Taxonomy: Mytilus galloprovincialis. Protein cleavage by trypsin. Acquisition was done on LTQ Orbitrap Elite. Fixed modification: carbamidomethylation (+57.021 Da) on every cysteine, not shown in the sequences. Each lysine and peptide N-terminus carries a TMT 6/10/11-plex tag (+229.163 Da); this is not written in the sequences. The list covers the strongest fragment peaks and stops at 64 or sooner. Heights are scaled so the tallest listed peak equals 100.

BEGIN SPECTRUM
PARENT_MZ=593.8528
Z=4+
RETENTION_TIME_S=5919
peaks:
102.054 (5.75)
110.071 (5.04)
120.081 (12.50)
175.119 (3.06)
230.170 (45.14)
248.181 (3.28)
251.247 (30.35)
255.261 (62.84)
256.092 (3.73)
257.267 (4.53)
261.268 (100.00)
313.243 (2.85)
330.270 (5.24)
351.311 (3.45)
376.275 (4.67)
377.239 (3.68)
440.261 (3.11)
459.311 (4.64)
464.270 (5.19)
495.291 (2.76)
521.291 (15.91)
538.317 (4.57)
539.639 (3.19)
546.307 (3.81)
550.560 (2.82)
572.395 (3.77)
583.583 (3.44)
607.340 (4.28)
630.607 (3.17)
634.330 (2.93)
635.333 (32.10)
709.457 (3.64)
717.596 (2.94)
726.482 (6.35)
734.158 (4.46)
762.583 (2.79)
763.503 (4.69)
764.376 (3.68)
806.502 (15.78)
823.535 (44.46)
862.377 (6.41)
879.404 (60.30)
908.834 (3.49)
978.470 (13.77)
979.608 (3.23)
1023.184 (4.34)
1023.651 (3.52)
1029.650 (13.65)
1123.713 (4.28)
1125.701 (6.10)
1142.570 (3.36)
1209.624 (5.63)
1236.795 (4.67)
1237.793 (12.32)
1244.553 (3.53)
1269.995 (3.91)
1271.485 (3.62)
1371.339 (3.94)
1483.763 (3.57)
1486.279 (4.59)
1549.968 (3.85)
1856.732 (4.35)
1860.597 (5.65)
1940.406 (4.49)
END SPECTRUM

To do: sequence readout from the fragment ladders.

Precursor (4+) at m/z 593.8528: neutral mass 2371.382 Da.

y ions in order from the C-terminus, measured from water plus a proton (19.018):
y1 175.119: +156.101 = R
y? 726.482: +551.363 = a gap that this step does not resolve
y? 823.535: +97.053 = P
Subtract the last y ion from the whole peptide (MH+): 1548.85 = a gap that this step does not resolve

b fragments, read from the N-terminus, starting with one proton (1.007):
b1 377.239: +376.232 = F with the terminal +229.16
b2 464.270: +87.031 = S
b3 521.291: +57.021 = G
b4 635.333: +114.042 = N
b5 764.376: +129.043 = E
b6 879.404: +115.028 = D
b7 978.470: +99.066 = V

Given the precursor mass, the b ion at 978.470 and the y ion at 823.535 break bonds that are 571.39 apart: a gap that this step does not resolve

Reading, N- to C-terminus: FSGNEDV(571.39 Da)P(551.363 Da)R (unresolved stretches are given as masses).

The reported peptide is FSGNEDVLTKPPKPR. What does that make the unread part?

The gap of 571.39 is LTK[TMT6plex], calculated 571.390.
The gap of 551.363 is PK[TMT6plex]P, calculated 551.363.
Total: 2371.383 Da calculated, 2371.382 Da from the precursor.

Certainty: 0.99
Peak identities: {"y1+ +R": 175.119, "y4+ +PKP": 726.482, "y5+ +P": 823.535, "b1+ +F": 377.239, "b2+ +S": 464.270, "b3+ +G": 521.291, "b4+ +N": 635.333, "b5+ +E": 764.376, "b6+ +D": 879.404, "b7+ +V": 978.470, "y4-NH3+": 709.457, "y5-NH3+": 806.502, "b6-NH3+": 862.377, "a4+": 607.340, "internal LTK": 572.395, "imm E": 102.054, "imm F": 120.081, "intact tag": 230.170}